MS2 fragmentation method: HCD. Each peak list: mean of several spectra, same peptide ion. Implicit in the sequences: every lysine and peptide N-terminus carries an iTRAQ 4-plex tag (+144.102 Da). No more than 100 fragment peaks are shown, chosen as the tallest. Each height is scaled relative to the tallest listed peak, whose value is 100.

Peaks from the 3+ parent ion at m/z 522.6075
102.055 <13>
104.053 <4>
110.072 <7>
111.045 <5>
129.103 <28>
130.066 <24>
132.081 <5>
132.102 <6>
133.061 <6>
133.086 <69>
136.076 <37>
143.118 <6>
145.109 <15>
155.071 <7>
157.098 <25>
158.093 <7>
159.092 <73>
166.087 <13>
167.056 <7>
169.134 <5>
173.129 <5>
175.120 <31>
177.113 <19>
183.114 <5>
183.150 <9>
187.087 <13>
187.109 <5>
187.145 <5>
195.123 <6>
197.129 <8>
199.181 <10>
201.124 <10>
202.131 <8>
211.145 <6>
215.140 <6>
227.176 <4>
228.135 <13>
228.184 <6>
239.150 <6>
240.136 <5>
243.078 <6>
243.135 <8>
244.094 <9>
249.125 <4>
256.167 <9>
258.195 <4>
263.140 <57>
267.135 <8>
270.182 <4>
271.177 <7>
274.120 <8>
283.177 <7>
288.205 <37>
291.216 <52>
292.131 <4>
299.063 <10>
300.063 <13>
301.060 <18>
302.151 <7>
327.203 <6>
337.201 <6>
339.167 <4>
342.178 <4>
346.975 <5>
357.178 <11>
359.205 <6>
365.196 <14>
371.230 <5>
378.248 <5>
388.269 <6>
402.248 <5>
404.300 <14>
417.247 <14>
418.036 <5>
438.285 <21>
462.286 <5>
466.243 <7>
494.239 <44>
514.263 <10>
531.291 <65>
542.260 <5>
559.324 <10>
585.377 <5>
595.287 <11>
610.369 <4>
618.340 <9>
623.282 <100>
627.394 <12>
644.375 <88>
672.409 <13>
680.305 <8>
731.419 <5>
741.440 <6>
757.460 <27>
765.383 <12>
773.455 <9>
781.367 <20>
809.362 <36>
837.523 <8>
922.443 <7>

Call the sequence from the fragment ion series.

Precursor m/z = 522.6075, charge = 3+, neutral mass = 1564.801 Da.

y ions in order from the C-terminus, measured from water plus a proton (19.018):
y1 175.120: +156.102 = R
y2 288.205: +113.085 = L/I
y3 417.247: +129.042 = E
y4 531.291: +114.044 = N
y5 644.375: +113.084 = L/I
y6 757.460: +113.085 = L/I
Gap between the last y ion and the whole peptide (MH+): 808.35 = a gap of unknown composition

b ions read from the N-terminal end; the starting point is a proton (1.007):
b1 202.131: +201.124 = G with the terminal +144.10
b2 365.196: +163.065 = Y
b3 494.239: +129.043 = E
b4 623.282: +129.043 = E
b5 809.362: +186.080 = W
b6 922.443: +113.081 = L/I

The peptide in the match is GYEEWLLNEIR, at 1564.801 Da by calculation. Telling L from I takes more than these masses.

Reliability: firm, 99%
Interpreted peaks:
623.282 → b4
644.375 → y5
159.092 → immonium W
531.291 → y4
494.239 → b3
136.076 → immonium Y
288.205 → y2
809.362 → b5
175.120 → y1
757.460 → y6
781.367 → a5
145.109 → tag ion
365.196 → b2
417.247 → y3
228.135 → int LN
102.055 → immonium E
595.287 → a4
357.178 → int LNE
199.181 → int LL-CO
514.263 → y4-NH3
244.094 → int NE
202.131 → b1
243.135 → int EI
466.243 → a3
158.093 → y1-NH3
922.443 → b6
271.177 → y2-NH3
337.201 → a2
215.140 → int EI-CO
339.167 → int LNE-H2O
227.176 → int LL